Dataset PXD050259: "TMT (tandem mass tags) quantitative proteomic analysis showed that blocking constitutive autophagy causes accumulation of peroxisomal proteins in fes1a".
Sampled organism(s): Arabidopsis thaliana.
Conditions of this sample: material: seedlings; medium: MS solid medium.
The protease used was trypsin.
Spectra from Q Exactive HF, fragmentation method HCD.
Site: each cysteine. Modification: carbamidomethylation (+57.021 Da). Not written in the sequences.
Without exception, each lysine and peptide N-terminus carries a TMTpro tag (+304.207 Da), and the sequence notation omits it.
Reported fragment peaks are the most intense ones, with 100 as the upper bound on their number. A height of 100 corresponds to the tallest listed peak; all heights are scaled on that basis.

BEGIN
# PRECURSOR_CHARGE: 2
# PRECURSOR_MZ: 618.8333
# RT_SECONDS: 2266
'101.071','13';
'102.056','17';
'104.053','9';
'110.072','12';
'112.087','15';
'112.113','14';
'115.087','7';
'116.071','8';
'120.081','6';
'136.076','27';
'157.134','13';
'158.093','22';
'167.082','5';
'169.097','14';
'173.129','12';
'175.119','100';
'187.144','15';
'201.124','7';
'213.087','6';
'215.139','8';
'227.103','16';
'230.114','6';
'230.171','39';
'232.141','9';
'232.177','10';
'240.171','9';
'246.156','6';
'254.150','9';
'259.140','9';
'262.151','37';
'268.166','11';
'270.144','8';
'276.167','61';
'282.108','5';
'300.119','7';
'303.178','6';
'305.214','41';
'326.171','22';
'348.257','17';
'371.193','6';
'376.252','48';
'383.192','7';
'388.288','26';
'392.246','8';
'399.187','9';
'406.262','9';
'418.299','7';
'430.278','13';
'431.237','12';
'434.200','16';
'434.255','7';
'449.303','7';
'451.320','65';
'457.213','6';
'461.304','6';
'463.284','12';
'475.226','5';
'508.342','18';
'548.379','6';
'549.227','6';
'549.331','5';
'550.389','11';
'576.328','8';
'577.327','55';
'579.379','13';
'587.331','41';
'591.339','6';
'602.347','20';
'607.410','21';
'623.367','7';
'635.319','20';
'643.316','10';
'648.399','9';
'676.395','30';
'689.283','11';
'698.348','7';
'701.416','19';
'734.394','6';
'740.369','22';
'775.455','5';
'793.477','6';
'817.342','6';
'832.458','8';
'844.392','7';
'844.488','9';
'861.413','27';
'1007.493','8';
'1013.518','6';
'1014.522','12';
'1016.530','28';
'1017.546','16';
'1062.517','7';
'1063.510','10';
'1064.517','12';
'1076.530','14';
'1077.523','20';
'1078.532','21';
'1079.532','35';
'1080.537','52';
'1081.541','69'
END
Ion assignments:
175.119: y1
276.167: y2
635.319: y5
861.413: y7
376.252: b1
602.347: b3
701.416: b4
832.458: b5
158.093: y1-NH3
259.140: y2-NH3
844.392: y7-NH3
348.257: a1
326.171: PEV internal
457.213: PEVM internal
102.056: immonium E
104.053: immonium M
112.087: immonium R-NH3
305.214: intact tag
Assignment: APEVMETR
ID confidence: 98%
Could also be: nothing close
Elemental formula: C46[13C]7H90N12[15N]2O17S
Precursor mass error: +1.3 ppm
Backbone bonds with an ion: 6 of 7
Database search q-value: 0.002